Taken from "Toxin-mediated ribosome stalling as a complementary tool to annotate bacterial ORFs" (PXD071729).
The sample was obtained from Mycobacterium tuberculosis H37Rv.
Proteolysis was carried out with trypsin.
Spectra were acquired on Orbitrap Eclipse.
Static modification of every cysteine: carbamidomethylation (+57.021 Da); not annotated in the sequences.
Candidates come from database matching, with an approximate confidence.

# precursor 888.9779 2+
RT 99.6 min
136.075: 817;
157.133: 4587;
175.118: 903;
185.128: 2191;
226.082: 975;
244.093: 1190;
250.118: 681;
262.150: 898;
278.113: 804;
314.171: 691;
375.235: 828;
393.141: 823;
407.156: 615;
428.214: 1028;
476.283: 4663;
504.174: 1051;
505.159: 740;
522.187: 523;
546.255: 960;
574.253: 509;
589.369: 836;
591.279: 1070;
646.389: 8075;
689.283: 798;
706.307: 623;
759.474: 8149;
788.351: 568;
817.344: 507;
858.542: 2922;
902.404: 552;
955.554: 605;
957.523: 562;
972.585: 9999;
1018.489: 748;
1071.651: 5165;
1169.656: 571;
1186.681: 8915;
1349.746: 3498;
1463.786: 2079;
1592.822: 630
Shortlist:
- AIENYDVNVIGITLSR 99%
PTMs: none; Molecular formula: C78H129N21O26; Matched intensity: 95%; Bond coverage: 14 of 15; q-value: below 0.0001; From protein: S-adenosylmethionine-dependent methyltransferase UmaA (umaA, Q6MX39); Residues: 81-96; Observed mass: 1775.941 Da
Peaks accounted for: {"175.118": "y1", "262.150": "y2", "375.235": "y3", "476.283": "y4", "589.369": "y5", "646.389": "y6", "759.474": "y7", "858.542": "y8", "972.585": "y9", "1071.651": "y10", "1186.681": "y11", "1349.746": "y12", "1463.786": "y13", "1592.822": "y14", "185.128": "b2", "314.171": "b3", "428.214": "b4", "591.279": "b5", "706.307": "b6", "1018.489": "b9", "955.554": "y9-NH3", "1169.656": "y11-NH3", "574.253": "b5-NH3", "689.283": "b6-NH3", "788.351": "b7-NH3", "157.133": "a2", "226.082": "internal EN-H2O", "244.093": "internal EN", "250.118": "internal NY-CO", "278.113": "internal NY", "393.141": "internal NYD", "407.156": "internal ENY", "522.187": "internal ENYD", "136.075": "Y immonium"}